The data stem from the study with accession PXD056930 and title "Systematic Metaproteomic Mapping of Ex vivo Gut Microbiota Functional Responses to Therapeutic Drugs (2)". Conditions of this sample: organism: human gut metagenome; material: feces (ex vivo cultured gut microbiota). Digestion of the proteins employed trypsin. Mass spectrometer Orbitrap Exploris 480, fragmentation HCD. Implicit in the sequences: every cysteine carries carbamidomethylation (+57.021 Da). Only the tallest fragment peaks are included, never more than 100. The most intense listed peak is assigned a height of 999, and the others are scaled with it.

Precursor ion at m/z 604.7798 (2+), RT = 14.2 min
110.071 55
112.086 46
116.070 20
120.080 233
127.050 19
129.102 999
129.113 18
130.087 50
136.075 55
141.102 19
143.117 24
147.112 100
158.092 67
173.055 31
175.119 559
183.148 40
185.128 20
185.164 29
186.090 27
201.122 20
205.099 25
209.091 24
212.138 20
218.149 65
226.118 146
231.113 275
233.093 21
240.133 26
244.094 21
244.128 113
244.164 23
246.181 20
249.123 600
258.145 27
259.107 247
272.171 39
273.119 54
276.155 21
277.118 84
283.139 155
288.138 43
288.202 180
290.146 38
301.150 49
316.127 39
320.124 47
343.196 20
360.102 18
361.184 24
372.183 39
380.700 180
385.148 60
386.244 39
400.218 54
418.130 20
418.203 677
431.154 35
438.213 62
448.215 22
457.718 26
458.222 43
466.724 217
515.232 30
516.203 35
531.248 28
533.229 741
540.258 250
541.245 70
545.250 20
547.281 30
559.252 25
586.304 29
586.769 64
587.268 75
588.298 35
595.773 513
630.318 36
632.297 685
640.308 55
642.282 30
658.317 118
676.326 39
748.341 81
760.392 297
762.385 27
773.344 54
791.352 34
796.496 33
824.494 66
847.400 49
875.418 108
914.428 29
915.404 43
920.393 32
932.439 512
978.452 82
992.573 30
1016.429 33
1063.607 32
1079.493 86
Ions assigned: y5 = 533.229, y6 = 632.297, y4 = 418.203, a2 = 249.123, y1 = 175.119, prec-H2O++ = 595.773, y9 = 932.439, y7 = 760.392, y10++ = 540.258, b2-H2O = 259.107, immonium F = 120.080, y9++ = 466.724, y7++ = 380.700, b6-H2O = 658.317, int. DK = 244.128, y8 = 875.418, b2 = 277.118, y1-NH3 = 158.092, y8++ = 438.213, b7-H2O = 773.344, y2-NH3 = 273.119, int. GDKV = 400.218, int. GDK = 301.150, int. FGD = 320.124, immonium R-NH3 = 112.086, int. DKVD = 458.222, b6 = 676.326, y7-NH3++ = 372.183, b3-H2O = 316.127, y2 = 290.146, y5-NH3 = 516.203, b4-H2O = 431.154, b7 = 791.352, b10-H2O = 1016.429, int. GD = 173.055, y9-H2O = 914.428, y10-H2O++ = 531.248, y9-H2O++ = 457.718, b5-H2O = 559.252, y3 = 361.184, int. FGDK = 448.215, int. DGA = 244.094, int. DKV = 343.196, immonium R = 129.113
Top candidate: EFGDKVDGADR (99%)
Modified residues: none | Chemical formula: C50H77N15O20 | Theoretical neutral mass: 1207.5469 Da | Error: -1.6 ppm | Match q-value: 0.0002 | Precursor neutral mass: 1207.545 Da | Residues the ladder does not order: none